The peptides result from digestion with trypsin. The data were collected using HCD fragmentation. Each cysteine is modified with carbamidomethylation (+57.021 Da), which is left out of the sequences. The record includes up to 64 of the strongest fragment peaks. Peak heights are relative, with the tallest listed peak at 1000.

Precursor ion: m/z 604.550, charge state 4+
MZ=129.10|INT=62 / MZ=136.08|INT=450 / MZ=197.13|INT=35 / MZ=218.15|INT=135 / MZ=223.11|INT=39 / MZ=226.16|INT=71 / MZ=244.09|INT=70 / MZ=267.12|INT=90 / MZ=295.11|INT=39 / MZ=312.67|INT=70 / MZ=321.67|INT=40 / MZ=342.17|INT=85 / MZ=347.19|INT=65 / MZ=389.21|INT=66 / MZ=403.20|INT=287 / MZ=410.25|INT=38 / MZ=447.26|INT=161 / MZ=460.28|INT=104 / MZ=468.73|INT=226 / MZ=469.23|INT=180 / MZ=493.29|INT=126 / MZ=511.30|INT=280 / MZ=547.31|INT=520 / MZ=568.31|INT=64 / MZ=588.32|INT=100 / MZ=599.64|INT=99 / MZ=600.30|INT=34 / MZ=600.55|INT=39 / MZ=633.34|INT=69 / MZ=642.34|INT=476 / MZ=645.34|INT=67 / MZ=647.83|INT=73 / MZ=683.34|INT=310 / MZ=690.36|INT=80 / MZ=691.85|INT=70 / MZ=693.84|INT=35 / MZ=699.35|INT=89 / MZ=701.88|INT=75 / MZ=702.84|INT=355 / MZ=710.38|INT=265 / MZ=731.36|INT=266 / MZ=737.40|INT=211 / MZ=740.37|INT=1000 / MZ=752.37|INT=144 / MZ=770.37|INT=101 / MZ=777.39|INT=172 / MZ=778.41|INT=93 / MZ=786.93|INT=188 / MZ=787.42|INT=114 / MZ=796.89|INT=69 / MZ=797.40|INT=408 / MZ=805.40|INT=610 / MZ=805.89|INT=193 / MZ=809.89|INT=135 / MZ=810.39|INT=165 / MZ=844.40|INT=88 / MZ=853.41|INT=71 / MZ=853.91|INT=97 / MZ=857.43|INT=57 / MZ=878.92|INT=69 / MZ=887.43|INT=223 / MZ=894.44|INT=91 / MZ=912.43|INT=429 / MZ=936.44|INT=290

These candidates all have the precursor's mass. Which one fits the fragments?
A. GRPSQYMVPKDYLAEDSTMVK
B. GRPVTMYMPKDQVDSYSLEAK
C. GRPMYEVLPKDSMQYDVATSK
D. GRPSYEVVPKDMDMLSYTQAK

B, which is GRPVTMYMPKDQVDSYSLEAK. How many b and y ions match? 0 for A, 23 for B, 0 for C and 2 for D.

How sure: very high
Matched peaks: y1-H2O (129.10), imm(Y) (136.08), internal PV (197.13), y2 (218.15), internal PK (226.16), internal DQ (244.09), internal MY-CO (267.12), internal MY (295.11), b6-H2O++ (312.67), b6++ (321.67), y3 (347.19), b7++ (403.20), b4 (410.25), y4 (460.28), b8++ (468.73), b5-H2O (493.29), b5 (511.30), y5 (547.31), internal PKDQV (568.31), b6 (642.34), y12-NH3++ (683.34), y12++ (691.85), b12-H2O++ (693.84), b12++ (702.84), y6 (710.38), y13-H2O++ (731.36), y13++ (740.37), b13++ (752.37), y14-H2O++ (796.89), y7 (797.40), b7 (805.40), y14++ (805.89), b14++ (809.89), b14++ isotope (810.39), b15-H2O++ (844.40), b15++ (853.41), b15++ isotope (853.91), y15++ (887.43), y8 (912.43), b8 (936.44)